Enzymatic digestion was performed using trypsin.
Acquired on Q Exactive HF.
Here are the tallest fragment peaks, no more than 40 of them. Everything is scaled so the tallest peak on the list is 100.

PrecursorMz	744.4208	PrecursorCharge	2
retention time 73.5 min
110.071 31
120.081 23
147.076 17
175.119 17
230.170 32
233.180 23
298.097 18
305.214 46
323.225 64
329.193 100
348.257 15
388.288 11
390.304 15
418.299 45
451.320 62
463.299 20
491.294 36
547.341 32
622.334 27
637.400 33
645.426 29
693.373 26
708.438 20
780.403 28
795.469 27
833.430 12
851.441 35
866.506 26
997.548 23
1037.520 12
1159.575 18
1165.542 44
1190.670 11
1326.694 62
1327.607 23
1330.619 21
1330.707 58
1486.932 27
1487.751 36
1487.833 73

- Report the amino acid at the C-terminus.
  It is lysine (K).

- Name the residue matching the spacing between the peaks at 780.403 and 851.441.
  The peaks are 71.038 apart, matching alanine (A) with residue mass 71.037.

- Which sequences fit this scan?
  [+304.2071]-WMASAWK[+304.2071]
How sure: 0.99
Could also be: -

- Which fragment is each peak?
  305.214 [cleaved tag], 451.320 [y1], 463.299 [a1], 491.294 [b1], 622.334 [b2], 637.400 [y2], 693.373 [b3], 708.438 [y3], 780.403 [b4], 795.469 [y4], 833.430 [b5-H2O], 851.441 [b5], 866.506 [y5], 997.548 [y6], 1037.520 [b6], 1487.833 [parent]